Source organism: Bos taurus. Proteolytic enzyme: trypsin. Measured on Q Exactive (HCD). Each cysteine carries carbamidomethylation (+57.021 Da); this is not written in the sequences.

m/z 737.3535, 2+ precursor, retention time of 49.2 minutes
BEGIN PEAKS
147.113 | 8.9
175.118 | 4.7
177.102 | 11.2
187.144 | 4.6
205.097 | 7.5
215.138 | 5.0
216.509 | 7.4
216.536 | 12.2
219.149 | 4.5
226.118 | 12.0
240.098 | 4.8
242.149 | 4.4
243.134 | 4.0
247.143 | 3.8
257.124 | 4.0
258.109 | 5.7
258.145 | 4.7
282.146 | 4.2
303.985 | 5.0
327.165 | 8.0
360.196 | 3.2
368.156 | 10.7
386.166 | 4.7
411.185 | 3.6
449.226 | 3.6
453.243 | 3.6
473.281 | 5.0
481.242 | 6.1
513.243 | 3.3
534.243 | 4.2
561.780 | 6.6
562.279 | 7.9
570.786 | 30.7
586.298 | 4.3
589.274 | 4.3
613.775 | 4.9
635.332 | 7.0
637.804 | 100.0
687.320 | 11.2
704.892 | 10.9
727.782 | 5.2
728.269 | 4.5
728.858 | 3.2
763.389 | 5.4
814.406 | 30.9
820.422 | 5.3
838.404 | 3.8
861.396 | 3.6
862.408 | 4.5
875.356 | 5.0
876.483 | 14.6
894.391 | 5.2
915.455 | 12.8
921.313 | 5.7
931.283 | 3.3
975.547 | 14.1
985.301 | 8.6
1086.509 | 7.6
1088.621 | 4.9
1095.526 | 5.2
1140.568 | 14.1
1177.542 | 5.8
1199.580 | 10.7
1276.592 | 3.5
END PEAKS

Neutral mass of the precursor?
1472.692 Da = 2 × (m/z − 1.00728).

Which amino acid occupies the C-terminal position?
Arginine, written R.

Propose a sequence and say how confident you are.
GFEPQTPEDLGQR
Probability correct: 99%

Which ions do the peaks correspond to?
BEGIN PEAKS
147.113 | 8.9 unassigned
175.118 | 4.7 y1+
177.102 | 11.2 a2+
187.144 | 4.6 unassigned
205.097 | 7.5 b2+
215.138 | 5.0 unassigned
216.509 | 7.4 unassigned
216.536 | 12.2 unassigned
219.149 | 4.5 unassigned
226.118 | 12.0 unassigned
240.098 | 4.8 unassigned
242.149 | 4.4 unassigned
243.134 | 4.0 unassigned
247.143 | 3.8 unassigned
257.124 | 4.0 unassigned
258.109 | 5.7 unassigned
258.145 | 4.7 unassigned
282.146 | 4.2 unassigned
303.985 | 5.0 unassigned
327.165 | 8.0 internal-PQT
360.196 | 3.2 y3+
368.156 | 10.7 unassigned
386.166 | 4.7 unassigned
411.185 | 3.6 unassigned
449.226 | 3.6 y8-H2O++
453.243 | 3.6 unassigned
473.281 | 5.0 y4+
481.242 | 6.1 unassigned
513.243 | 3.3 unassigned
534.243 | 4.2 unassigned
561.780 | 6.6 y10-H2O++
562.279 | 7.9 y10-NH3++
570.786 | 30.7 y10++
586.298 | 4.3 unassigned
589.274 | 4.3 unassigned
613.775 | 4.9 unassigned
635.332 | 7.0 unassigned
637.804 | 100.0 unassigned
687.320 | 11.2 unassigned
704.892 | 10.9 unassigned
727.782 | 5.2 unassigned
728.269 | 4.5 unassigned
728.858 | 3.2 unassigned
763.389 | 5.4 unassigned
814.406 | 30.9 y7+
820.422 | 5.3 unassigned
838.404 | 3.8 unassigned
861.396 | 3.6 unassigned
862.408 | 4.5 unassigned
875.356 | 5.0 unassigned
876.483 | 14.6 unassigned
894.391 | 5.2 unassigned
915.455 | 12.8 y8+
921.313 | 5.7 unassigned
931.283 | 3.3 unassigned
975.547 | 14.1 unassigned
985.301 | 8.6 unassigned
1086.509 | 7.6 unassigned
1088.621 | 4.9 unassigned
1095.526 | 5.2 unassigned
1140.568 | 14.1 y10+
1177.542 | 5.8 unassigned
1199.580 | 10.7 unassigned
1276.592 | 3.5 unassigned
END PEAKS
Another precursor seems to contribute: EQQIVIQSSGGLSK/2 at m/z 737.40, with y1+ 147.113, b2+ 258.109, b3+ 386.166, y7+ 635.332, y9+ 876.483, y10+ 975.547